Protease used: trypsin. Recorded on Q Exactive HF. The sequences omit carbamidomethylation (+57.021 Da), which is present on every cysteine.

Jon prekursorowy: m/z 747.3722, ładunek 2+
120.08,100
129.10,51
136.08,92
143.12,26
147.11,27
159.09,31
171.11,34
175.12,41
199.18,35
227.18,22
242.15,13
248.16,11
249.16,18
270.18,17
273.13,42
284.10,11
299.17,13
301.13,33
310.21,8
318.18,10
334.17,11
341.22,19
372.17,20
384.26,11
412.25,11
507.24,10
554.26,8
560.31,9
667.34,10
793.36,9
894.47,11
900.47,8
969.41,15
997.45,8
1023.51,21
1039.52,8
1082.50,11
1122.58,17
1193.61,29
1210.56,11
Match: NWAVENILTYDR, 50%; else NWAVENLLTYDR, 50%
Mass alone cannot separate the I and L versions.
Measured neutral mass: 1492.730 Da
Matched peaks for the first candidate: 136.08 (imm(Y)), 143.12 (AV-CO internal), 159.09 (imm(W)), 171.11 (AV internal), 175.12 (y1), 199.18 (IL-CO internal), 227.18 (IL internal), 273.13 (a2), 284.10 (b2-NH3), 301.13 (b2), 341.22 (NIL internal), 372.17 (b3), 554.26 (y4), 667.34 (y5), 894.47 (y7), 1023.51 (y8), 1122.58 (y9), 1193.61 (y10)